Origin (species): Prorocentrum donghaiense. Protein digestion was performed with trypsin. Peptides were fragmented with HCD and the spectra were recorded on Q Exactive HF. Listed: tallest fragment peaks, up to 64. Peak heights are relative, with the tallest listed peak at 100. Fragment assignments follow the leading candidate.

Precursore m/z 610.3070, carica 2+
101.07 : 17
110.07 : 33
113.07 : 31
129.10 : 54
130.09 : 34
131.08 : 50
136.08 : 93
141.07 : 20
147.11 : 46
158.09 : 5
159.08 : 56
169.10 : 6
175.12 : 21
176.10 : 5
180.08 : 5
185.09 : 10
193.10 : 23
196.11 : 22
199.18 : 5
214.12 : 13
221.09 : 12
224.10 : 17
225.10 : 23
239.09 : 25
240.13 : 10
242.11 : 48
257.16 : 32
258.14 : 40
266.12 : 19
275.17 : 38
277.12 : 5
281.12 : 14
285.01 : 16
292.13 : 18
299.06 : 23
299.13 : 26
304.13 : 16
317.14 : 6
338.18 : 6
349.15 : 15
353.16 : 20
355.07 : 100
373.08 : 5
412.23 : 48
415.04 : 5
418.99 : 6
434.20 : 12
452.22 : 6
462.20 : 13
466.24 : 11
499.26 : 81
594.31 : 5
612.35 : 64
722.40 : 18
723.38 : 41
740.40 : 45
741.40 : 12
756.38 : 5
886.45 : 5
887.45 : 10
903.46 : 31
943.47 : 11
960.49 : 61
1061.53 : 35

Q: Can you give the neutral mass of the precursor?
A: M = (m/z − 1.00728) × 2 = 1218.599 Da.

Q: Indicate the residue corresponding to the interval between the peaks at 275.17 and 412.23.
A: The distance between the peaks is 137.06, which fits the residue mass of histidine (H), 137.06.

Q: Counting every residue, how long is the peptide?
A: It has 11 residues.

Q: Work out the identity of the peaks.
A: 147.11 -> y1+; 275.17 -> y2+; 412.23 -> y3+; 499.26 -> y4+; 612.35 -> y5+; 740.40 -> y6+; 903.46 -> y7+; 960.49 -> y8+; 1061.53 -> y9+; 159.08 -> b2+; 317.14 -> b4+; 129.10 -> y1-H2O+; 130.09 -> y1-NH3+; 257.16 -> y2-H2O+; 258.14 -> y2-NH3+; 722.40 -> y6-H2O+; 723.38 -> y6-NH3+; 943.47 -> y8-NH3+; 141.07 -> b2-H2O+; 242.11 -> b3-H2O+; 299.13 -> b4-H2O+; 462.20 -> b5-H2O+; 131.08 -> a2+; 225.10 -> int SH; 266.12 -> int HQ; 292.13 -> int YQ; 338.18 -> int ISH; 349.15 -> int GYQ; 353.16 -> int SHQ; 466.24 -> int QISH; 101.07 -> imm Q; 110.07 -> imm H; 136.08 -> imm Y

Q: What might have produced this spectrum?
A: {"GTTGYQISHQK": "secure, 99%"}

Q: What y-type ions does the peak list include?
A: y1, y2, y3, y4, y5, y6, y7, y8 and y9.

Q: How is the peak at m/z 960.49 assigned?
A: Peak at m/z 960.49, assigned y8+: the last 8 residues (GYQISHQK), charge 1+.

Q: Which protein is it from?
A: Uncharacterized protein (PCOR1329_LOCUS65953, A0ABN9WG47, Prorocentrum cordatum), residues 356 to 366.

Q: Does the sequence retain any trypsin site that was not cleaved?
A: No site was missed.